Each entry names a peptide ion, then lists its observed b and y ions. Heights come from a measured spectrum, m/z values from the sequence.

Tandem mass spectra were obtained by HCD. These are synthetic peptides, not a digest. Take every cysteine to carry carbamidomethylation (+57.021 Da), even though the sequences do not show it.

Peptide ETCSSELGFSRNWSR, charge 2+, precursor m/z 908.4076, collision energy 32
175.119, 42% = y1;
231.098, 4% = b2;
262.151, 8% = y2;
391.128, 12% = b3;
448.230, 11% = y3;
478.160, 3% = b4;
505.252, 5% = y8++;
561.794, 79% = y9++;
562.273, 37% = y4;
626.315, 5% = y10++;
669.831, 10% = y11++;
694.235, 5% = b6;
713.347, 11% = y12++;
793.362, 17% = y13++;
843.886, 100% = y14++;
1009.496, 8% = y8;
1122.580, 3% = y9;
1254.542, 4% = b11;
1368.585, 4% = b12;
1641.696, 7% = b14

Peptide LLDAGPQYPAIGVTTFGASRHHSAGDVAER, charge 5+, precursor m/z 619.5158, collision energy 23
175.119, 2% = y1;
227.175, 8% = b2;
342.202, 4% = b3;
413.239, 3% = b4;
470.261, 8% = b5;
471.225, 3% = y9++;
474.267, 1% = y4;
566.608, 4% = y16+++;
567.314, 2% = b6;
600.291, 10% = y17+++;
633.314, 5% = y18+++;
646.315, 4% = y6;
652.321, 35% = y19+++;
661.321, 2% = y12++;
690.016, 20% = y20+++;
695.372, 28% = b7;
713.695, 13% = y21+++;
718.376, 1% = b21+++;
725.351, 6% = y14++;
746.045, 100% = y22+++;
764.062, 2% = b22+++;
798.885, 5% = y15++;
800.400, 12% = y23+++;
849.409, 2% = y16++;
858.436, 11% = b8;
899.933, 5% = y17++;
977.978, 3% = y19++;
1026.526, 3% = b10;
1034.520, 2% = y20++

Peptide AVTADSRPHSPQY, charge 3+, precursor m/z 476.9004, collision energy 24
171.113, 17% = b2;
182.081, 7% = y1;
272.160, 2% = b3;
310.140, 1% = y2;
343.198, 1% = b4;
407.193, 7% = y3;
458.225, 1% = b5;
468.238, 1% = b9++;
486.238, 6% = y8++;
494.225, 3% = y4;
511.754, 1% = b10++;
543.752, 3% = y9++;
560.281, 1% = b11++;
579.270, 8% = y10++;
624.310, 11% = b12++;
629.794, 100% = y11++;
631.283, 1% = y5;
679.328, 3% = y12++;
701.358, 1% = b7;
728.336, 1% = y6;
884.437, 1% = y7;
935.469, 1% = b9;
971.469, 1% = y8;
1022.501, 1% = b10;
1086.496, 1% = y9

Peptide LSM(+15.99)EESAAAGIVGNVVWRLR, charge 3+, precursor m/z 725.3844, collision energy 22
175.119, 3% = y1;
201.123, 26% = b2;
348.159, 9% = b3;
477.201, 20% = b4;
606.244, 21% = b5;
634.883, 19% = y11++;
670.401, 21% = y12++;
693.276, 6% = b6;
705.920, 32% = y13++;
741.439, 34% = y14++;
764.313, 6% = b7;
784.955, 94% = y15++;
849.476, 56% = y16++;
913.997, 100% = y17++;
987.515, 50% = y18++;
1031.031, 20% = y19++

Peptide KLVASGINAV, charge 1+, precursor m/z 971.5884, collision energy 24
341.255, 4% = b3;
412.292, 19% = b4;
499.324, 20% = b5;
556.345, 12% = b6;
560.304, 12% = y6;
631.341, 27% = y7;
669.429, 97% = b7;
730.409, 11% = y8;
783.472, 46% = b8;
843.493, 10% = y9;
854.509, 100% = b9

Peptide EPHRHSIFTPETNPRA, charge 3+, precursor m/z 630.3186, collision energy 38
227.103, 13% = b2;
229.130, 3% = y4++;
246.156, 1% = y2;
329.164, 5% = b5++;
343.209, 18% = y3;
372.680, 11% = b6++;
392.701, 20% = y7++;
429.222, 5% = b7++;
443.225, 2% = y8++;
457.252, 6% = y4;
502.757, 3% = b8++;
520.263, 3% = b4;
558.299, 42% = y5;
657.322, 4% = b5;
687.342, 24% = y6;
744.354, 5% = b6;
763.397, 2% = y13++;
784.395, 100% = y7;
831.927, 5% = y14++;
857.438, 4% = b7;
885.442, 18% = y8;
1004.506, 3% = b8;
1032.511, 19% = y9;
1105.554, 2% = b9;
1145.595, 2% = y10;
1232.627, 1% = y11

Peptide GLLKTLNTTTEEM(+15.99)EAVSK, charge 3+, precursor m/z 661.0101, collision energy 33
147.113, 41% = y1;
171.113, 45% = b2;
234.145, 100% = y2;
284.197, 10% = b3;
333.213, 24% = y3;
404.250, 24% = y4;
520.234, 9% = y9++;
533.293, 26% = y5;
626.424, 26% = b6;
680.328, 38% = y6;
740.466, 51% = b7;
809.371, 63% = y7;
938.414, 46% = y8;
1039.461, 67% = y9

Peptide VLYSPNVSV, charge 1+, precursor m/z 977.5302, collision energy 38
118.086, 2% = y1;
205.118, 19% = y2;
213.160, 100% = b2;
304.187, 5% = y3;
376.223, 20% = b3;
418.230, 7% = y4;
463.255, 10% = b4;
515.282, 25% = y5;
560.308, 2% = b5;
602.314, 2% = y6;
674.351, 3% = b6

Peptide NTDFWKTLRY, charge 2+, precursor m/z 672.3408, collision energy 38
182.081, 21% = y1;
216.098, 61% = b2;
331.125, 38% = b3;
338.182, 15% = y2;
433.748, 8% = y6++;
451.266, 17% = y3;
478.193, 7% = b4;
507.282, 8% = y7++;
552.314, 75% = y4;
615.319, 6% = y9++;
680.409, 100% = y5;
866.488, 99% = y6;
1013.557, 52% = y7;
1128.584, 51% = y8;
1229.631, 4% = y9

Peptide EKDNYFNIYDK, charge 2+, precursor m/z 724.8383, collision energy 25
147.113, 41% = y1;
258.145, 14% = b2;
262.140, 69% = y2;
373.172, 26% = b3;
425.203, 91% = y3;
456.198, 2% = b7++;
487.215, 10% = b4;
512.740, 1% = b8++;
538.287, 26% = y4;
650.278, 12% = b5;
652.330, 52% = y5;
660.317, 58% = y10++;
797.346, 6% = b6;
799.398, 91% = y6;
911.389, 7% = b7;
962.462, 35% = y7;
1024.473, 15% = b8;
1076.505, 35% = y8;
1187.537, 9% = b9;
1191.532, 100% = y9;
1302.564, 17% = b10

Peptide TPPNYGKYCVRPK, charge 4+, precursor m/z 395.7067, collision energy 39
147.113, 65% = y1;
167.117, 5% = y4+++;
199.108, 16% = b2;
244.166, 33% = y2;
330.187, 8% = y5++;
400.267, 22% = y3;
411.718, 8% = y6++;
475.766, 17% = y7++;
499.335, 34% = y4;
504.276, 27% = y8++;
585.808, 15% = y9++;
642.830, 21% = y10++;
659.366, 79% = y5;
691.356, 10% = y11++;
822.429, 100% = y6;
950.524, 11% = y7;
1007.545, 41% = y8;
1170.609, 6% = y9